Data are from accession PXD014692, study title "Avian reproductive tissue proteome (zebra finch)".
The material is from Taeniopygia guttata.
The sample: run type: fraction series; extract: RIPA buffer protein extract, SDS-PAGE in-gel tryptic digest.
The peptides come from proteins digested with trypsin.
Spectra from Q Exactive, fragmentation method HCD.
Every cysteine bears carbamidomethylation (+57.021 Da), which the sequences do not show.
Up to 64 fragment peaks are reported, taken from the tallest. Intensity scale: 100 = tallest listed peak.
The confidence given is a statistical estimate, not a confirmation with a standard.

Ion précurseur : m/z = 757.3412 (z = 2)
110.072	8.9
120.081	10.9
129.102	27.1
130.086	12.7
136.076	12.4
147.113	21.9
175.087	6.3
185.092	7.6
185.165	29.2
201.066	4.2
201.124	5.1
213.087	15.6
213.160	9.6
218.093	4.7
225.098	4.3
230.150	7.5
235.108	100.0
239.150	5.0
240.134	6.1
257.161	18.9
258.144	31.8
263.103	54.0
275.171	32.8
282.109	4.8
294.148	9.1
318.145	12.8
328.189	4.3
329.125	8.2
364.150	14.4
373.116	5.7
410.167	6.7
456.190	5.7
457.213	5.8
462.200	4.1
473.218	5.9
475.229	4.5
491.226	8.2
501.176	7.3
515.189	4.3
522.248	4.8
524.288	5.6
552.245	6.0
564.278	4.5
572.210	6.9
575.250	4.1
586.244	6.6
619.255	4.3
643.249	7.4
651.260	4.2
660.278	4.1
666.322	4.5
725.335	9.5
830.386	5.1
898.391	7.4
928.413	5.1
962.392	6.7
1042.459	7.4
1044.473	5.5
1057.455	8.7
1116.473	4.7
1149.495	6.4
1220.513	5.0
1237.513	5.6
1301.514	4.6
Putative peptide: LVDSHNFDEYM(ox)K, fairly high
Mods: oxidation on M11 | Monoisotopic mass: 1512.6555 Da | Matched intensity: 32% | Cleavages seen: 8 of 11 | Protein's organism: Taeniopygia guttata | Precursor neutral mass: 1512.668 Da
Fragment annotation: {"y1": 147.113, "y2": 294.148, "y3": 457.213, "y7": 962.392, "y10": 1301.514, "y10++": 651.260, "b2": 213.160, "b3": 328.189, "b6": 666.322, "b8": 928.413, "b9": 1057.455, "b10": 1220.513, "y1-H2O": 129.102, "y1-NH3": 130.086, "y2-CH4SO": 230.150, "y7-CH4SO": 898.391, "y10-CH4SO": 1237.513, "a2": 185.165, "p-CH4SO++": 725.335, "H immonium": 110.072, "F immonium": 120.081, "Y immonium": 136.076}